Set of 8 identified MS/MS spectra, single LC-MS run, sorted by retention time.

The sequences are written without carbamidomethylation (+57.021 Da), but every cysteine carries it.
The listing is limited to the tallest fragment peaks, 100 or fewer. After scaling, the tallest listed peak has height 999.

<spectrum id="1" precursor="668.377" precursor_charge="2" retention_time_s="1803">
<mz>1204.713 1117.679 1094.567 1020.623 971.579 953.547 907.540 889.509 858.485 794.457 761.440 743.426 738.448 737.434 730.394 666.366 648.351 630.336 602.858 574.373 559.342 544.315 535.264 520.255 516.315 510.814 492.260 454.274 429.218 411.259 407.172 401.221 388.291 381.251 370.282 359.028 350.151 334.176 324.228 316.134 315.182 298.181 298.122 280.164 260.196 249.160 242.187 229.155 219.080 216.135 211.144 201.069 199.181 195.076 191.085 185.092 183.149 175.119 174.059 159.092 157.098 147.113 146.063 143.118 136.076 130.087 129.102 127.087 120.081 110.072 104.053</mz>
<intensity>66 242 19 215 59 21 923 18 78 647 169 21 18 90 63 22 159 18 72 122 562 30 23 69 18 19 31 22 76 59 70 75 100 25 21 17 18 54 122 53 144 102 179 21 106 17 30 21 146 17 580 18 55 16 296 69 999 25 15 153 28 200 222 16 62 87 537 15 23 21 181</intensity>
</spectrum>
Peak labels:
ion	m/z
imm M	104.053
y1-H2O+	129.102
y1-NH3+	130.087
imm Y	136.076
y1+	147.113
internal SP-CO	157.098
imm W	159.092
internal PI-CO	183.149
internal SP	185.092
a2+	191.085
b2-H2O+	201.069
internal PI	211.144
b2+	219.080
y2-H2O+	242.187
y2+	260.196
b3-H2O+	298.122
internal WK	315.182
b3+	316.134
internal PIL	324.228
internal LGY	334.176
internal YW	350.151
y3-H2O+	370.282
internal PILG	381.251
y3+	388.291
a4+	401.221
internal GYW	407.172
internal SPIL	411.259
b4+	429.218
y7++	454.274
y8++	510.814
internal LGYW	520.255
internal GYWK	535.264
internal PILGY	544.315
y9++	559.342
y4+	574.373
y10++	602.858
internal PILGYW	730.394
y5+	737.434
y6+	794.457
y7+	907.540
y8+	1020.623
y9+	1117.679
y10+	1204.713
Proposed sequence: MSPILGYWKIK - confident
Molecular formula: C65H102N14O14S | Bonds covered: 10 of 10

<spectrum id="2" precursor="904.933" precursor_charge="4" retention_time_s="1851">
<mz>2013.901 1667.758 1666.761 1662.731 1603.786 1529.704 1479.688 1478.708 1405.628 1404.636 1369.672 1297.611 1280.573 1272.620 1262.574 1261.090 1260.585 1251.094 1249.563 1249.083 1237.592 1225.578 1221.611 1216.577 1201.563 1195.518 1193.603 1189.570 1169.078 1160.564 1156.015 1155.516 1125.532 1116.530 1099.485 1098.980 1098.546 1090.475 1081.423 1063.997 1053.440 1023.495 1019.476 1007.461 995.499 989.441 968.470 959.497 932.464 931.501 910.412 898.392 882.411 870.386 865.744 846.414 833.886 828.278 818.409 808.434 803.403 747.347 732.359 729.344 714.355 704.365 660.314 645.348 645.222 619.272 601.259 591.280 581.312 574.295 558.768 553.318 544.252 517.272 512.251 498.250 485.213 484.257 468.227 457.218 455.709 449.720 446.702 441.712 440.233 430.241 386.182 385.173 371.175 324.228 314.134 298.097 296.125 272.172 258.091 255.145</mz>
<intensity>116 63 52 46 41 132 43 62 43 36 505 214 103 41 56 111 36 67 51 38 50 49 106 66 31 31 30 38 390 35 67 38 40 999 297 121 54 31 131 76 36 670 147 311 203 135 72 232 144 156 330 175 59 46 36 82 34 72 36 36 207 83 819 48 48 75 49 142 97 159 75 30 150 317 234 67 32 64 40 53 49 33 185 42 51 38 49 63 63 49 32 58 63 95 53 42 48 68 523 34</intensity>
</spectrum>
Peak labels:
ion	m/z
y2-NH3+	255.145
internal PC	258.091
y2+	272.172
internal PSE-H2O	296.125
internal HC	298.097
internal PSE	314.134
internal PLL	324.228
internal LPC	371.175
internal PSEA	385.173
y4+	430.241
b8-H2O++	446.702
b8++	455.709
internal LPCP	468.227
internal CPLL	484.257
internal PSYH	485.213
b9++	512.251
y5+	517.272
y12++	558.768
y6+	574.295
internal PCPLL	581.312
b6+	660.314
y8-H2O+	714.355
y8+	732.359
b7+	747.347
y9+	803.403
y17++	833.886
b8-CH4SO+	846.414
a8+	882.411
b8+	910.412
b9-CH4SO+	959.497
a9+	995.499
y20++	1007.461
y11+	1019.476
b9+	1023.495
y21++	1063.997
y12+	1116.530
y23-NH3++	1160.564
y23++	1169.078
b21++	1201.563
b11-CH4SO+	1216.577
y24++	1249.083
b22++	1251.094
b11-H2O+	1262.574
y14+	1272.620
b11+	1280.573
y25++	1297.611
y15+	1369.672
y16+	1529.704
b14+	1603.786
y17+	1666.761
y17+ iso1	1667.758
y20+	2013.901
Proposed sequence: ARM(ox)GVESYLPCPLLPSYHCPGVPSEASAGSGTPR - confident
Molecular formula: C155H242N44O50S3 | Bonds covered: 21 of 33

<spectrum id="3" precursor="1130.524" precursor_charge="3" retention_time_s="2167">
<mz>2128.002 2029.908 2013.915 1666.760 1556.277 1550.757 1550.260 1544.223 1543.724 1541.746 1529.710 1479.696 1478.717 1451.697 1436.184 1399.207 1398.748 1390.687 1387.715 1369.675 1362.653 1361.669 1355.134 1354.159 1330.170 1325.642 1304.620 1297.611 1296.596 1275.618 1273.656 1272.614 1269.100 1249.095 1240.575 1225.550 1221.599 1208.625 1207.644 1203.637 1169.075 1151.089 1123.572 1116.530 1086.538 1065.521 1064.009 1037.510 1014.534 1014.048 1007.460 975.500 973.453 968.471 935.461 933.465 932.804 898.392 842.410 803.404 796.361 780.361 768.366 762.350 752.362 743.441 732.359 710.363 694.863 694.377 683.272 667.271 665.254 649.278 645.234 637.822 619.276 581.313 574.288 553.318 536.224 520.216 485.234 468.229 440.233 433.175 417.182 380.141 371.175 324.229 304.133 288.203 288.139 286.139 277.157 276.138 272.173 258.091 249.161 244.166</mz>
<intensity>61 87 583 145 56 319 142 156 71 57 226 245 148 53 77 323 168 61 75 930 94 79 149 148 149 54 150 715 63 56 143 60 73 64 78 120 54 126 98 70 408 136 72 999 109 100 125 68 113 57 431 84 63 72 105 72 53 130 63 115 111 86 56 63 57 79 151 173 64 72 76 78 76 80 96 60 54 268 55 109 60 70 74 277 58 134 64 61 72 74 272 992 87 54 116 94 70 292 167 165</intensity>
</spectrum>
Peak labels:
ion	m/z
internal YL-CO	249.161
internal PC	258.091
y2+	272.173
a3+	276.138
internal YL	277.157
internal GVE	286.139
b3+	304.133
internal PLL	324.229
internal LPC	371.175
b4+	433.175
internal LPCP	468.229
b5+	520.216
y6+	574.288
internal PCPLL	581.313
b6-CH4SO+	619.276
b6-H2O+	665.254
b6+	683.272
y8+	732.359
a7+	768.366
b7+	796.361
y9+	803.404
y20++	1007.460
y21++	1064.009
y12+	1116.530
y23++	1169.075
y24-NH3++	1240.575
y24++	1249.095
y14+	1272.614
y25++	1297.611
y26++	1354.159
y15+	1369.675
y16+	1529.710
y29++	1543.724
y29++ iso1	1544.223
y17+	1666.760
y20+	2013.915
Proposed sequence: M(ox)GVESYLPCPLLPSYHCPGVPSEASAGSGTPR - confident
Molecular formula: C146H225N39O48S3 | Bonds covered: 18 of 31

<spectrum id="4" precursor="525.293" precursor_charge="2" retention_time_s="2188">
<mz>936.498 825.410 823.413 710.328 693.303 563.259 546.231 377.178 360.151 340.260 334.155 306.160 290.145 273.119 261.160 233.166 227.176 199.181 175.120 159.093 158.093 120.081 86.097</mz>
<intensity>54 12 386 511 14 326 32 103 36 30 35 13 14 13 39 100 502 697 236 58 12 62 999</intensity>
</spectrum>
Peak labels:
ion	m/z
imm L/I	86.097
imm F	120.081
y1-NH3+	158.093
imm W	159.093
y1+	175.120
a2+	199.181
b2+	227.176
internal IF-CO	233.166
internal IF	261.160
y2-NH3+	273.119
y2+	290.145
internal FW-CO	306.160
internal FW	334.155
b3+	340.260
y3-NH3+	360.151
y3+	377.178
y4-NH3+	546.231
y4+	563.259
y5-NH3+	693.303
y5+	710.328
y6+	823.413
y7+	936.498
Proposed sequence: LLIFWSDR - confident
Molecular formula: C51H76N12O12 | Bonds covered: 7 of 7

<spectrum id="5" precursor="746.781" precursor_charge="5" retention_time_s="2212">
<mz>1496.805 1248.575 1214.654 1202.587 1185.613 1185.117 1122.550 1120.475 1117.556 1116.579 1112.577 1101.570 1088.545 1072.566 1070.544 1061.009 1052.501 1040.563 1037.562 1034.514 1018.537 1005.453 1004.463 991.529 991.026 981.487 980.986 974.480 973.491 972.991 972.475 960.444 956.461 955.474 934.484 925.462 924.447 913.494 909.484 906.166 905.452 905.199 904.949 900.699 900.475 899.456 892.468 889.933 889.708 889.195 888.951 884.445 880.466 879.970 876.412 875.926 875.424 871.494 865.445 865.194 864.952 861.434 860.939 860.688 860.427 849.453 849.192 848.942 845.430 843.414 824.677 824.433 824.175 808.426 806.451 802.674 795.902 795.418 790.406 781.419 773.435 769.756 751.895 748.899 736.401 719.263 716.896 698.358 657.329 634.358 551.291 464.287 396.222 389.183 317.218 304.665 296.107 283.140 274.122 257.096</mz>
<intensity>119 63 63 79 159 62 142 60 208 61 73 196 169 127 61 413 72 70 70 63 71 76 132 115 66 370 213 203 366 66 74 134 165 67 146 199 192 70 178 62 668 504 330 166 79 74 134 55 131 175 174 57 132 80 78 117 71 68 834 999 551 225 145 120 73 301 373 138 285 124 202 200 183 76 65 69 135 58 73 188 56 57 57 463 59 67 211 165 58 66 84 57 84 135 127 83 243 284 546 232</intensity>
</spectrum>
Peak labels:
ion	m/z
b2+	274.122
internal PGQ	283.140
y3+	317.218
internal PQY	389.183
internal LPGQ	396.222
y4+	464.287
y9++	551.291
y6-CH4SO+	634.358
y6+	698.358
y13++	748.899
y20+++	790.406
y7+	845.430
y15-NH3++	861.434
b14++	875.424
b14++ iso1	875.926
y8-CH4SO+	909.484
y23+++	913.494
y16-H2O++	925.462
y16++	934.484
y8-H2O+	955.474
y8-NH3+	956.461
y8+	973.491
y17++	991.026
y17++ iso1	991.529
y26+++	1040.563
b17-NH3++	1052.501
b17++	1061.009
y18++	1072.566
y9+	1101.570
b18++	1117.556
b9+	1120.475
y20++	1185.117
y20++ iso1	1185.613
y10+	1214.654
y13+	1496.805
Proposed sequence: LCYSSDHEKLKPQYLEELPGQLKQFSM(ox)FLGK - confident
Molecular formula: C169H261N41O50S2 | Bonds covered: 17 of 30

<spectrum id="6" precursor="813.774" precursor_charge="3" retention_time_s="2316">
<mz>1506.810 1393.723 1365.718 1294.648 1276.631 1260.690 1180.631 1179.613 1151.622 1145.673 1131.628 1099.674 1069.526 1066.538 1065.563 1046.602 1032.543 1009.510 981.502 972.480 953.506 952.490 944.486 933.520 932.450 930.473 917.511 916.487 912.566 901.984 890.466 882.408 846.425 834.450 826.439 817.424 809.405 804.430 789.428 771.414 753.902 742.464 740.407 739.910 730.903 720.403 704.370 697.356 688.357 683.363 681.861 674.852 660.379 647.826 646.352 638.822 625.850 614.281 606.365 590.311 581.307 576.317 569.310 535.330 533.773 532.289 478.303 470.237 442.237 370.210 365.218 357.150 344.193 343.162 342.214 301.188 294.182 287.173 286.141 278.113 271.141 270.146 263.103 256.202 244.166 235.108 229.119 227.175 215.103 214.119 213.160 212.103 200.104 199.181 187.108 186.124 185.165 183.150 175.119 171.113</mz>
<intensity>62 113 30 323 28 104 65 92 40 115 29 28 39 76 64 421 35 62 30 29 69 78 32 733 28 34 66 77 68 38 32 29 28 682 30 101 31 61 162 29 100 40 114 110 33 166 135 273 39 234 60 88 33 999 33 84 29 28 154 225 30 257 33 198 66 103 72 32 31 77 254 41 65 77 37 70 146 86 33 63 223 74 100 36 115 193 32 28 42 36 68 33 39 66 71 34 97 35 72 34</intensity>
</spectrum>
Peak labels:
ion	m/z
internal GL	171.113
internal VL-CO	185.165
internal VN-CO	186.124
internal DV-CO	187.108
internal VL	213.160
internal VN	214.119
internal DV	215.103
internal LD	229.119
a2+	235.108
b2+	263.103
internal YGG	278.113
internal GLD	286.141
y2+	294.182
internal GGLD	343.162
internal NNAG	357.150
y3+	365.218
y4+	478.303
b4+	532.289
b9++	533.773
y5+	535.330
b10-H2O++	581.307
b10++	590.311
y6+	606.365
b11-H2O++	638.822
b11++	647.826
b5+	660.379
b12-H2O++	688.357
b12++	697.356
y7+	720.403
b13++	753.902
b6-H2O+	771.414
b6+	789.428
y8-NH3+	817.424
y8+	834.450
y17++	890.466
y9-NH3+	916.487
y9+	933.520
b17-NH3++	944.486
b7+	952.490
b18++	981.502
b8+	1009.510
y10+	1046.602
b9+	1066.538
y11+	1145.673
a10+	1151.622
b10+	1179.613
y12+	1260.690
b11-H2O+	1276.631
b11+	1294.648
a12+	1365.718
b12+	1393.723
b13+	1506.810
Proposed sequence: DFLRKEYGGLDVLVNNAGIAFK - confident
Molecular formula: C112H175N29O32 | Bonds covered: 18 of 21

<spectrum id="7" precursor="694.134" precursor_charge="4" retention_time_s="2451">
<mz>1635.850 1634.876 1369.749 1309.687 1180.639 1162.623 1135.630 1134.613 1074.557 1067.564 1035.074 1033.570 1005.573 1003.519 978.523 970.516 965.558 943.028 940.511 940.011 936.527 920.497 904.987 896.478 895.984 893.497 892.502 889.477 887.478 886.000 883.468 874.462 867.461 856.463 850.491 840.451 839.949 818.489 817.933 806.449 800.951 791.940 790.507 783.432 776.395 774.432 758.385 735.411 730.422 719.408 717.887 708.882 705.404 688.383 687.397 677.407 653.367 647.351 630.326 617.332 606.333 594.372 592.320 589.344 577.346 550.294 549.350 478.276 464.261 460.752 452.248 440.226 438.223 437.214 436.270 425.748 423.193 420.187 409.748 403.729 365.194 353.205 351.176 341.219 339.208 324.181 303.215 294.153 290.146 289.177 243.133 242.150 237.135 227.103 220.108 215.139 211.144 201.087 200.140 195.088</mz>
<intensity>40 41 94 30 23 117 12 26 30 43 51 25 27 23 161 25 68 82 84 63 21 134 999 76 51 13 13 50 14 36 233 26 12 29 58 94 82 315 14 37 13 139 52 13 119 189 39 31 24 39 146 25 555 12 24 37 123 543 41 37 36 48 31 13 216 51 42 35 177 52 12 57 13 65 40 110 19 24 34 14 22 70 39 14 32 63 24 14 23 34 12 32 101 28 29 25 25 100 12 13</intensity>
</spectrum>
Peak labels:
ion	m/z
internal HG	195.088
internal PL	211.144
internal IE-CO	215.139
internal PE	227.103
b2+	237.135
internal LQ	242.150
internal IE	243.133
b6++	289.177
y2+	290.146
b3+	294.153
y5++	324.181
internal GGLL	341.219
b4+	351.176
b7++	353.205
internal HGGL	365.194
b8++	409.748
y3-NH3+	420.187
a5+	436.270
y3+	437.214
internal PEGR	440.226
b5+	464.261
a6+	549.350
y4+	550.294
b6+	577.346
y5-NH3+	630.326
y5+	647.351
a7+	677.407
b7-H2O+	687.397
b7-NH3+	688.383
b7+	705.404
y6-H2O+	758.385
y6+	776.395
y14-NH3++	783.432
y14++	791.940
b15++	800.951
b8+	818.489
b16++	850.491
y15++	856.463
b17++	886.000
y7+	889.477
y16-H2O++	895.984
y16-NH3++	896.478
y16++	904.987
b18++	943.028
b9+	965.558
y17++	978.523
y8+	1003.519
y9+	1074.557
y12+	1369.749
Proposed sequence: VHGGLLQIFPEGRPVVANIEPLFDR - confident
Molecular formula: C128H201N35O34 | Bonds covered: 20 of 24

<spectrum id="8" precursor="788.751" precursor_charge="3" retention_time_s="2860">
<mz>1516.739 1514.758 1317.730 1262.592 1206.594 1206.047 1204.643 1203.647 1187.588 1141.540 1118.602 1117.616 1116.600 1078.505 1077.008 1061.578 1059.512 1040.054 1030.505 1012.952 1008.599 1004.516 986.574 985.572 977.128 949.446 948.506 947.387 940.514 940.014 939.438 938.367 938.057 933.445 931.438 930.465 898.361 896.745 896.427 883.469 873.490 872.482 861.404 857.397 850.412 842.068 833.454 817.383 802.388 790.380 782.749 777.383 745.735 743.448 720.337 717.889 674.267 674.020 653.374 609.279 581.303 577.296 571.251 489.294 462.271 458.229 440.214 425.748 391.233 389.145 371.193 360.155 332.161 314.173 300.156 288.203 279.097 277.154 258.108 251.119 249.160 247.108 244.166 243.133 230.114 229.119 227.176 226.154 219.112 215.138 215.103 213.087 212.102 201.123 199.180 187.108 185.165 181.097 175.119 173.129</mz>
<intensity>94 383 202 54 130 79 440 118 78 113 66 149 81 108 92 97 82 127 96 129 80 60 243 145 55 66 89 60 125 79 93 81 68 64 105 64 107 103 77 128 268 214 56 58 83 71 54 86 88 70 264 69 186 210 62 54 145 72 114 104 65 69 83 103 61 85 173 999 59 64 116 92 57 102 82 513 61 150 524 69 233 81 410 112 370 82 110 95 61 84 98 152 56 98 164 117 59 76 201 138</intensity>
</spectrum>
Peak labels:
ion	m/z
y1+	175.119
internal EGA	258.108
b5++	300.156
internal AEI	314.173
internal ISM	332.161
internal LEGA	371.193
y7++	425.748
y5+	581.303
y12++	653.374
y13++	717.889
y20+++	745.735
prec-H2O+++	782.749
b7+	817.383
y7-NH3+	833.454
y16++	883.469
b8+	930.465
y17++	940.014
y17++ iso1	940.514
y8-NH3+	948.506
y18++	1004.516
y19++	1040.054
b9+	1059.512
y9-NH3+	1061.578
b11+	1187.588
b14+	1514.758
Proposed sequence: ERAEISMLEGAVLDIRYGVSR - confident
Molecular formula: C101H170N30O33S | Bonds covered: 12 of 20

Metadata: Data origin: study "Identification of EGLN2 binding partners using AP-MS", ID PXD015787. The material is from Homo sapiens. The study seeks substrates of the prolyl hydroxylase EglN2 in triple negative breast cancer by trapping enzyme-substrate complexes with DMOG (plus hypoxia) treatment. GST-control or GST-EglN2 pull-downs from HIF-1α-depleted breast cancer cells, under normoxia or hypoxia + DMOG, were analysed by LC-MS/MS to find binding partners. For digestion, trypsin was used. Spectra were recorded on Q Exactive using HCD fragmentation.